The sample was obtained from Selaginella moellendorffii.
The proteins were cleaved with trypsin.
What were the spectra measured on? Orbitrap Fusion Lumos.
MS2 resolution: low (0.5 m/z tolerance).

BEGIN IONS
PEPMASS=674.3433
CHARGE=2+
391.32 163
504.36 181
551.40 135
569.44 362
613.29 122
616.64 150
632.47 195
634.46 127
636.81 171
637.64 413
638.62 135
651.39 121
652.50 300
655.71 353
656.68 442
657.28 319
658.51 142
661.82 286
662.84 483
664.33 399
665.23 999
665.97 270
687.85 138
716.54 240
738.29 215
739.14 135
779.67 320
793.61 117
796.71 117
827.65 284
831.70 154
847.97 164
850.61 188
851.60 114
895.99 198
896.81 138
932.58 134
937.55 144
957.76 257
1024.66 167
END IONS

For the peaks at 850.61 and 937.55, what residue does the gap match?
The gap equals 86.94 and corresponds to serine (S), which has a residue mass of 87.03.

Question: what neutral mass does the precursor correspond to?
First m/z − 1.00728, then × 2: 1346.672 Da.

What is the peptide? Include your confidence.
* [-17.0265]-QVLSSAFQIDEK, probability 0.99

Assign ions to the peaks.
391.32 -> y3, 504.36 -> y4, 551.40 -> b6-H2O, 569.44 -> b6, 632.47 -> y5, 665.23 -> parent-H2O++, 716.54 -> b7, 779.67 -> y6, 850.61 -> y7, 851.60 -> y7 isotope, 937.55 -> y8, 957.76 -> b9, 1024.66 -> y9

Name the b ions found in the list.
b6, b7 and b9.

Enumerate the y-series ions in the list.
y3, y4, y5, y6, y7, y8 and y9.

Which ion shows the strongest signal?
The ion observed at m/z 665.23 is parent-H2O++. It represents the whole peptide after loss of water.

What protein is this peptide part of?
Cupin type-1 domain-containing protein (SELMODRAFT_159799, D8SZZ4), residues 370 to 381.